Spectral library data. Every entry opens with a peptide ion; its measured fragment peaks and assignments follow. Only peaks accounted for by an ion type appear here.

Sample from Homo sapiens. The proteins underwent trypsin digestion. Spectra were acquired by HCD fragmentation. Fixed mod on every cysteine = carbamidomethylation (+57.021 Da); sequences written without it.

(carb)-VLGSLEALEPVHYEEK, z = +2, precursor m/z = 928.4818
102.055	13	immonium E
110.071	29	immonium H
115.087	31	a1
129.102	62	y1-H2O
130.086	23	y1-NH3
136.076	56	immonium Y
143.082	46	b1
147.113	52	y1
256.165	54	b2
258.144	45	y2-H2O
313.185	50	b3
326.170	21	int. EPV
382.209	54	b4-H2O
400.216	22	b4
568.261	22	y4
705.320	60	y5
755.338	26	int. PVHYEE
901.440	100	y7
1012.458	27	y8-H2O
1030.481	35	y8
1143.555	48	y9
1214.599	58	y10
1343.647	44	y11
1456.738	13	y12
1600.764	22	y14
Confidence in the match: 90%

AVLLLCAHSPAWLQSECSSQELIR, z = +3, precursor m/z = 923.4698
101.071	10	immonium Q
110.071	6	immonium H
133.043	8	immonium C(cam)
143.118	29	a2
159.092	86	immonium W
171.113	36	b2
175.119	44	y1
198.087	7	int. QS-H2O
216.098	11	int. QS
242.150	16	int. LQ
284.197	59	b3
288.202	21	y2
369.287	9	a4
397.281	25	b4
401.287	17	y3
496.744	6	y8^2
510.366	11	b5
530.331	20	y4
658.388	15	y5
659.805	12	y11-H2O^2
745.421	33	y6
832.453	46	y7
878.490	12	b8
965.522	31	b9
992.483	59	y8
1103.519	6	y9-H2O
1121.526	46	y9
1130.021	9	y19^2
1133.614	66	b11
1186.563	13	y20^2
1190.550	8	y10-H2O
1208.558	100	y10
1291.690	10	a12
1318.604	9	y11-H2O
1319.686	53	b12
1336.618	46	y11
1432.777	28	b13
1449.704	16	y12
1560.827	11	b14
Confidence in the match: 99%

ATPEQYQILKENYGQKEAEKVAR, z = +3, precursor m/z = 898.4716
145.097	40	a2
173.092	31	b2
175.119	26	y1
199.108	51	int. TP
227.103	66	int. PE
246.156	15	y2
292.129	26	int. QY
345.224	13	y3
355.161	93	int. PEQ
405.213	14	int. YQI
420.189	17	int. QYQ
465.774	12	y8^2
473.319	31	y4
518.225	21	int. PEQY
535.252	17	int. KENY
602.360	14	y5
639.844	14	y11^2
646.284	34	int. PEQYQ
673.399	49	y6
696.864	19	y12^2
759.365	29	int. PEQYQI
761.384	23	y13^2
802.441	55	y7
825.433	46	y14^2
841.106	100	y21^3
873.463	13	y15-NH3^2
881.975	80	y15^2
930.539	45	y8
938.516	50	y16^2
994.035	47	y17-NH3^2
1002.548	41	y17^2
1058.596	14	y9
1075.563	14	y18-NH3^2
1084.076	54	y18^2
1115.616	58	y10
1139.593	19	y19-NH3^2
1148.106	27	y19^2
1148.610	43	y19^2 M+1
1212.630	16	y20^2
1261.153	36	y21^2
1261.657	62	y11-NH3
1278.678	17	y11
1392.723	23	y12
1521.764	32	y13
1649.864	23	y14
Confidence in the match: 99%

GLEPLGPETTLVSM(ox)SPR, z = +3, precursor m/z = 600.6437
143.117	70	a2
171.112	59	b2
183.149	18	int. PL-CO
211.143	8	int. PL
227.101	6	int. EP
268.163	8	int. PLG
272.169	7	y2
284.122	7	int. GPE
297.138	7	y5^2
300.156	13	b3
346.671	6	y6^2
359.202	18	y3
397.207	6	b4
442.236	6	y4-CH4SO
494.263	11	int. PLGPE
506.239	16	y4
529.271	32	y5-CH4SO
593.269	100	y5
617.307	10	y11^2
628.338	34	y6-CH4SO
645.818	6	y12^2
692.337	89	y6
718.887	10	y14-CH4SO^2
741.427	12	y7-CH4SO
741.882	7	y14-H2O^2
750.887	46	y14^2
805.422	25	y7
906.461	10	y8
977.488	9	b10-H2O
995.497	11	b10
1007.520	11	y9
1108.575	7	b11
1226.628	5	y12-CH4SO
1233.607	8	y11
1290.632	11	y12
Confidence in the match: 99%

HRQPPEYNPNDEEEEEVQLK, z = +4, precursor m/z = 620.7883
102.055	60	immonium E
110.071	6	immonium H
129.102	7	y1-H2O
130.086	7	y1-NH3
136.075	11	immonium Y
147.112	16	y1
212.102	10	int. NP
217.081	5	int. DE-CO
241.081	18	int. EE-H2O
245.076	7	int. DE
259.092	13	int. EE
260.196	14	y2
294.167	6	b2
327.129	12	int. PND
370.244	5	y3-H2O
371.227	9	y3-NH3
373.189	5	b6^2
388.254	15	y3
422.224	5	b3
450.205	8	b11^3
454.721	11	b7^2
456.172	4	int. PNDE
487.322	21	y4
503.229	4	b8-NH3^2
511.742	100	b8^2
616.364	22	y5
617.289	18	b10^2
666.292	10	b11-NH3^2
674.803	44	b11^2
727.394	4	y6-H2O
730.811	14	b12-NH3^2
739.323	41	b12^2
745.409	29	y6
795.334	10	b13-NH3^2
803.845	29	b13^2
856.441	7	y7-H2O
859.854	5	b14-NH3^2
868.366	15	b14^2
874.449	28	y7
908.431	5	b7
932.881	4	b15^2
933.389	9	b15^2 M+1
985.473	4	y8-H2O
997.406	9	b16^2
1003.492	17	y8
1022.476	9	b8
1247.551	5	y10
Confidence in the match: 99%